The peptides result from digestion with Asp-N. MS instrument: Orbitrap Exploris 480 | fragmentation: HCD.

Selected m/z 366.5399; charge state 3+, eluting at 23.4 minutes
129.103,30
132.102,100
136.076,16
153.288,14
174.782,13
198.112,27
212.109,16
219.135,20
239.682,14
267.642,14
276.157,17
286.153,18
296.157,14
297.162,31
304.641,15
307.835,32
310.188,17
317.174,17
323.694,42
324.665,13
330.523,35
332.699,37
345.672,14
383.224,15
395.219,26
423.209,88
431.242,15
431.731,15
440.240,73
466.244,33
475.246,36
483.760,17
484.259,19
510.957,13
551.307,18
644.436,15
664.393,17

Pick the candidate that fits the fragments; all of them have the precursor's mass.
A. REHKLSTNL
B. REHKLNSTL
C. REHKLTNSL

C, i.e. REHKLTNSL. A count of matched b and y ions gives 9 for A, 9 for B and 12 for C.

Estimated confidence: 99%
Marked peaks: y1 132.102, b3(2+) 212.109, y2 219.135, b4-17(2+) 267.642, b4(2+) 276.157, b2 286.153, b5-18(2+) 323.694, b5(2+) 332.699, b6(2+) 383.224, a3 395.219, b3 423.209, b7-18(2+) 431.242, b7-17(2+) 431.731, b7(2+) 440.240, b8-17(2+) 475.246, b8(2+) 483.760, b8(2+) 13C 484.259, b4 551.307, b5 664.393